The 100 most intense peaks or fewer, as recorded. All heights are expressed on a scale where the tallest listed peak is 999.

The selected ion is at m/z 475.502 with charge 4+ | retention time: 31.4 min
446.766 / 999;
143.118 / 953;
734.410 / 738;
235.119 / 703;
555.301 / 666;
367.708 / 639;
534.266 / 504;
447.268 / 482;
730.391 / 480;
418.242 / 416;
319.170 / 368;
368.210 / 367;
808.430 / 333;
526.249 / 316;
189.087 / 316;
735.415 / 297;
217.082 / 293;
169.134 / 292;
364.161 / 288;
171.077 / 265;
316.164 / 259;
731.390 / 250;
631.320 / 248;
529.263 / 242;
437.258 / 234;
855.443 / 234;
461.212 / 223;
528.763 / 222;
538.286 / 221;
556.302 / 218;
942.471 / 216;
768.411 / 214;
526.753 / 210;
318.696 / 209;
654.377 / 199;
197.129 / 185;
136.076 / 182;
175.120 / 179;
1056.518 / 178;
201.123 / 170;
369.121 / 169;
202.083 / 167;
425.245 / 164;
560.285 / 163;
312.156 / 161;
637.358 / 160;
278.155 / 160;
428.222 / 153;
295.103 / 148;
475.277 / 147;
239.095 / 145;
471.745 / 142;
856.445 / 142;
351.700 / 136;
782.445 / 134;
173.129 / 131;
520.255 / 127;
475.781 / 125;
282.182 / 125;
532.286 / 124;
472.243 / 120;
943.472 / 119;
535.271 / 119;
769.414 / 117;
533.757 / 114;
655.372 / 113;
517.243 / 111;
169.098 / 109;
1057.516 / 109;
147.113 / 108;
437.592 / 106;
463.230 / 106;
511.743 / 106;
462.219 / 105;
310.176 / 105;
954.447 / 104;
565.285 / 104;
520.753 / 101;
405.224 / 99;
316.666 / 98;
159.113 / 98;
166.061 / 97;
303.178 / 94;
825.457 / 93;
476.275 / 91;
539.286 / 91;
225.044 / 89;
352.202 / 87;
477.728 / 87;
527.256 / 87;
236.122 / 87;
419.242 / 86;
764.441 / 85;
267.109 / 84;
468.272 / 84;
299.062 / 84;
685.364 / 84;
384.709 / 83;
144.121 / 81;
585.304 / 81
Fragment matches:
y1+ +R: 175.120
y3+ +GS: 319.170
y4+ +V: 418.242
y5+ +H: 555.301
y5++: 278.155
y7+ +NV: 768.411
y7++: 384.709
y8+ +S: 855.443
y8++: 428.222
y9+ +S: 942.471
y9++: 471.745
y10+ +N: 1056.518
y10++: 528.763
y11++ +I: 585.304
b3+ +[+57.0215]-IPH: 405.224
b4+ +E: 534.266
b5+ +P: 631.320
b5++: 316.164
b6+ +V: 730.391
y9-NH3++: 463.230
y10-NH3++: 520.255
b7-H2O+: 825.457
a1+: 143.118
internal PHE: 364.161
internal PHEP: 461.212
internal PHEPV: 560.285
a1+ 13C: 144.121
b5++ 13C: 316.666
y4+ 13C: 419.242
internal PHEP 13C: 462.219
y9++ 13C: 472.243
y10-NH3++ 13C: 520.753
y10++ 13C: 529.263
b4+ 13C: 535.271
y5+ 13C: 556.302
b6+ 13C: 731.390
y7+ 13C: 769.414
y8+ 13C: 856.445
y9+ 13C: 943.472
y10+ 13C: 1057.516
Assignment: [+57.0215]-IPHEPVINSSNVHVGSR - low; else IPH[+57.0215]EPVINSSNVHVGSR - very low
These differ only in where the modification sits.
Source protein: Zinc finger protein 638 (ZNF638, Q14966) | Location: 351-367 | Protein's organism: Homo sapiens

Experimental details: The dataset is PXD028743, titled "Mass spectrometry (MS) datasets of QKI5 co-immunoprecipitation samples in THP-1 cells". The sample was taken from Homo sapiens. Recorded for this sample: strain: THP-1; material: nuclear lysate; treatment: anti-QKI5 immunoprecipitation. Cleavage enzyme: trypsin. Tandem mass spectra were obtained on Q Exactive by means of HCD fragmentation.